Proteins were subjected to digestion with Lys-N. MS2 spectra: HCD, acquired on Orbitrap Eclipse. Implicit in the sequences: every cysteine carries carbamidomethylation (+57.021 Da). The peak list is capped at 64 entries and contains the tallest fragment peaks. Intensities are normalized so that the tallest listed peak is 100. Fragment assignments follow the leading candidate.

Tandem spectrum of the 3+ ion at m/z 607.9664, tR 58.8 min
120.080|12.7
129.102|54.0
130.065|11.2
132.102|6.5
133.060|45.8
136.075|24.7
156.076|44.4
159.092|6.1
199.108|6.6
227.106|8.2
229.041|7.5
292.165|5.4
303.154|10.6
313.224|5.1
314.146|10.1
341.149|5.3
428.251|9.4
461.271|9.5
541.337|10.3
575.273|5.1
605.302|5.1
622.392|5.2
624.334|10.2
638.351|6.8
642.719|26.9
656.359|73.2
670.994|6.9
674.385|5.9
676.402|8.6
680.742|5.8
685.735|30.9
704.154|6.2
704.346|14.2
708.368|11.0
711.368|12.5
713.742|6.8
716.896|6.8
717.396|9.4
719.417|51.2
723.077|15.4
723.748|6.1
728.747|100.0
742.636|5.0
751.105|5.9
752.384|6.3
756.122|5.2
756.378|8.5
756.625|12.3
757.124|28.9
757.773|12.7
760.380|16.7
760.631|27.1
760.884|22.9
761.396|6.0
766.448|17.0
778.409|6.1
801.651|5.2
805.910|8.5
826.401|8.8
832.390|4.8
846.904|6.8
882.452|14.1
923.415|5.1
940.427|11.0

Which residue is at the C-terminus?
Residue: leucine or isoleucine (L/I).

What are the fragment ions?
132.10: y1, 136.08: imm Y, 313.22: b3, 428.25: b4, 461.27: y4, 541.34: b5, 624.33: y5, 638.35: b6-18, 656.36: b6, 711.37: y6, 826.40: y7, 882.45: b8, 923.42: y8-17, 940.43: y8

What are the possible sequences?
* KALDLDPENDSYKSNL (99%)

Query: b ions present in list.
b3, b4, b5, b6 and b8.

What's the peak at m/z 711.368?
m/z 711.368: y6, the last 6 residues (SYKSNL), charge 1+.

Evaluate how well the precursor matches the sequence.
m/z calculated: 607.9670. Resulting error: -1.0 ppm.